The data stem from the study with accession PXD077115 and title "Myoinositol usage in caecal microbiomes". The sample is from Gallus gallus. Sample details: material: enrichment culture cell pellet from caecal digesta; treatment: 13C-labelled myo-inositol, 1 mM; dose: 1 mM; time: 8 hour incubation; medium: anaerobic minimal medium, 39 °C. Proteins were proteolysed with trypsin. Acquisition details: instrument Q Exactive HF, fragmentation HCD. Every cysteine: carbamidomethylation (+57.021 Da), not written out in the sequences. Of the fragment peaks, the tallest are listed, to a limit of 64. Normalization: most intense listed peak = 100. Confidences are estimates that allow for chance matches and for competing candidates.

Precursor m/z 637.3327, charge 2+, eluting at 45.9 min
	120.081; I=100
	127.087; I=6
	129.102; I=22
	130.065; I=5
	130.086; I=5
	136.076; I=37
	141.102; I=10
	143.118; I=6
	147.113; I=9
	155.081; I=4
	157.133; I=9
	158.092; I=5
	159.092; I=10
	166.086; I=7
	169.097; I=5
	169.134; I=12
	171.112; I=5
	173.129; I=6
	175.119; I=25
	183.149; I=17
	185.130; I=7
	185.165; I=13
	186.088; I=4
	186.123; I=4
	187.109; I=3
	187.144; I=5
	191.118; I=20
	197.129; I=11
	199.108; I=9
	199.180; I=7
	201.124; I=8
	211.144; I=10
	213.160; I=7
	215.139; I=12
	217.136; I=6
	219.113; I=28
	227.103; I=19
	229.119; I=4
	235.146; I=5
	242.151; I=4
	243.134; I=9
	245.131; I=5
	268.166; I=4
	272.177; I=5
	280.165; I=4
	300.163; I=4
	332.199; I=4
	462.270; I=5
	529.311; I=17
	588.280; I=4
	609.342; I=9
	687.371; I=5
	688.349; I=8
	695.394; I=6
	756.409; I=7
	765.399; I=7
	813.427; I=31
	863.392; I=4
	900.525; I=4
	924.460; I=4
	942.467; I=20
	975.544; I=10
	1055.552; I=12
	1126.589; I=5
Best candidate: FALEGFFSSLR
Chance of being right: 99%
Calculated mass: 1272.6503 Da
Mass error: +0.5 ppm
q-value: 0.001
From protein: 11-beta-hydroxysteroid dehydrogenase 1 (HSD11B1B, E1BZ22)
Residues: 188-198
Observed mass: 1272.651 Da
Residues whose order the peaks leave open: S8-L10
Peak labels:
  175.119 y1
  462.270 y4
  609.342 y5
  756.409 y6
  813.427 y7
  942.467 y8
  1055.552 y9
  1126.589 y10
  219.113 b2
  332.199 b3
  158.092 y1-NH3
  924.460 y8-H2O
  191.118 a2
  157.133 internal AL-CO
  173.129 internal SL-CO
  185.130 internal AL
  201.124 internal SL
  215.139 internal LE-CO
  243.134 internal LE
  120.081 Imm-F